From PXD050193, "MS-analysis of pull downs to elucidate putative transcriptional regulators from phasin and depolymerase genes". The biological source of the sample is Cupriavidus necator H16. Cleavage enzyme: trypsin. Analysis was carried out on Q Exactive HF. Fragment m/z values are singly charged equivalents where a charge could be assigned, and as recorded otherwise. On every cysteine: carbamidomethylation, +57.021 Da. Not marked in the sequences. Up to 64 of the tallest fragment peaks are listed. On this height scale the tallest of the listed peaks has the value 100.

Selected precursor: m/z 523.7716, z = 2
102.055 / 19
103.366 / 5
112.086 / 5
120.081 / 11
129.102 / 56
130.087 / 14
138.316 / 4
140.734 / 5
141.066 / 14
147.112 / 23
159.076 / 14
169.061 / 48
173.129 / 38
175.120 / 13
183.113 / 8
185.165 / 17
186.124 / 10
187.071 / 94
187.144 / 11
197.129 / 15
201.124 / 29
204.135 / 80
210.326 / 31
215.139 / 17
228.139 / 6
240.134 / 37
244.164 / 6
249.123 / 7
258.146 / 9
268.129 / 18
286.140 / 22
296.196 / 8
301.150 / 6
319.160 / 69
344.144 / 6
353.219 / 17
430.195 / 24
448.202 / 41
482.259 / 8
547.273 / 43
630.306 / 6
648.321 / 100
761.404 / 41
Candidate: EGVITVEDGK
Estimated probability: 99%
PTMs: none
Calculated monoisotopic mass: 1045.5292 Da
Mass error: -0.5 ppm
Intensity explained: 82%
From protein: Chaperonin GroEL (groEL, Q0KDR7)
Protein positions: 172-181
Taxon: Cupriavidus necator
Measured neutral mass: 1045.529 Da
Residues the ladder does not order: E1-G2
Assignments: 102.055: a1, 129.102: y1-H2O, 130.087: y1-NH3, 147.112: y1, 159.076: a2, 169.061: b2-H2O, 173.129: internal TV-CO, 183.113: internal TV-H2O, 186.124: y2-H2O, 187.071: b2, 187.144: internal IT-CO, 197.129: internal IT-H2O, 201.124: internal TV, 204.135: y2, 215.139: internal IT, 258.146: a3, 268.129: b3-H2O, 286.140: b3, 301.150: y3-H2O, 319.160: y3, 344.144: internal VED, 430.195: y4-H2O, 448.202: y4, 482.259: b5-H2O, 547.273: y5, 630.306: y6-H2O, 648.321: y6, 761.404: y7